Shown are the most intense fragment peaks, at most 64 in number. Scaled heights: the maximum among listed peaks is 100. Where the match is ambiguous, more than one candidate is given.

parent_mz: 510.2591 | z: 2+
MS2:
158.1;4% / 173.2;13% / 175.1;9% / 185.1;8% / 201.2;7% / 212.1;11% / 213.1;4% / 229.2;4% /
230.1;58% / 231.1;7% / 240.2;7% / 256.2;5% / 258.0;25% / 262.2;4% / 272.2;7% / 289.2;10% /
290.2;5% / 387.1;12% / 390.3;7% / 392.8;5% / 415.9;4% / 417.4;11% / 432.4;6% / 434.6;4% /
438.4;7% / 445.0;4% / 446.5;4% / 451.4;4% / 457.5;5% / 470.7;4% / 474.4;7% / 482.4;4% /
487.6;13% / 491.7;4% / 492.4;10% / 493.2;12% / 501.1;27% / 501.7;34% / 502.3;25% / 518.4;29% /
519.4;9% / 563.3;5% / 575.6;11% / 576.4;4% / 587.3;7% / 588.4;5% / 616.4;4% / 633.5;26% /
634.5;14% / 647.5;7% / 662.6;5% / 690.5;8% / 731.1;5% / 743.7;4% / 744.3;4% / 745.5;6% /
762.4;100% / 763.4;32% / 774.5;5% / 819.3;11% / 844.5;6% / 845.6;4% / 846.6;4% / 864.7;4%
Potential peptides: {"(cam)-SLEDTKNR": "85%"}
Modified residues: carbamidomethylation on the N-terminus
Calculated mass: 1018.5043 Da
Precursor error: -0.7 ppm
Intensity explained: 52%
Bond coverage: 6 of 7
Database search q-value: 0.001
Protein's organism: Homo sapiens
Measured neutral mass: 1018.504 Da
Fragment ions: 762.4 y6, 230.1 a2, 501.7 p-18^2, 763.4 y6 M+1, 518.4 y4, 633.5 y5, 258.0 b2, 387.1 b3, 417.4 y3, 289.2 y2, 175.1 y1, 519.4 y4 M+1, 272.2 y2-17, 240.2 b2-18, 744.3 y6-18, 158.1 y1-17

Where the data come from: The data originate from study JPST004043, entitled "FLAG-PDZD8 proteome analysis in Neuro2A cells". Derived from Mus musculus. Sample details: strain: Neuro2A; material: anti-FLAG immunoprecipitate from whole cell extract; extract: anti-FLAG affinity purification, SDS-PAGE. Proteins were proteolysed with trypsin. The instrument was LTQ Orbitrap. Fragments were measured at unit resolution, so match them within 0.5 m/z.